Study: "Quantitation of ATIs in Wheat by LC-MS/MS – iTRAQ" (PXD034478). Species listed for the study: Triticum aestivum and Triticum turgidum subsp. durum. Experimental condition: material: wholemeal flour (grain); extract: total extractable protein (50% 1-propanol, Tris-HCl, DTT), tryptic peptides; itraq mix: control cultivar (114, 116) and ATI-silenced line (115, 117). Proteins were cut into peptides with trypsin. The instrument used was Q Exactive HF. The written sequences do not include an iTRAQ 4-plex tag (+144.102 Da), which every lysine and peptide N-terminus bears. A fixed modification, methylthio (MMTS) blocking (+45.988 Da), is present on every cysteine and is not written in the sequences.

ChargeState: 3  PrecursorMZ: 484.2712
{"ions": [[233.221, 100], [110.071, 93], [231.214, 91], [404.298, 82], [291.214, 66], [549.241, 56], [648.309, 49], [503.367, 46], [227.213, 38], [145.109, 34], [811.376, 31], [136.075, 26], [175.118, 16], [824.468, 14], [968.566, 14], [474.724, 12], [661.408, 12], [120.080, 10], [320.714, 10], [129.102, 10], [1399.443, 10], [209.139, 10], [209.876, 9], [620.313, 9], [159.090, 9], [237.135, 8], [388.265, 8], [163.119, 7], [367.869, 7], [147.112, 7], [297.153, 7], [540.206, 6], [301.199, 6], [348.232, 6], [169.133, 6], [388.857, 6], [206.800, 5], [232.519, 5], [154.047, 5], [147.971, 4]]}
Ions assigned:
* 110.071 = imm. H
* 404.298 = y2
* 291.214 = y1
* 549.241 = b4
* 648.309 = b5
* 503.367 = y3
* 145.109 = intact tag
* 811.376 = b6
* 136.075 = imm. Y
* 474.724 = b7++
* 320.714 = y4++
* 209.139 = internal HV-CO
* 620.313 = a5
* 237.135 = internal HV
Proposed peptides:
- MGSEVYHVLK - firm
Error: +1.7 ppm; Share of listed intensity explained: 56%; Bonds covered: 6 of 9; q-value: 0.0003; Precursor neutral mass: 1449.792 Da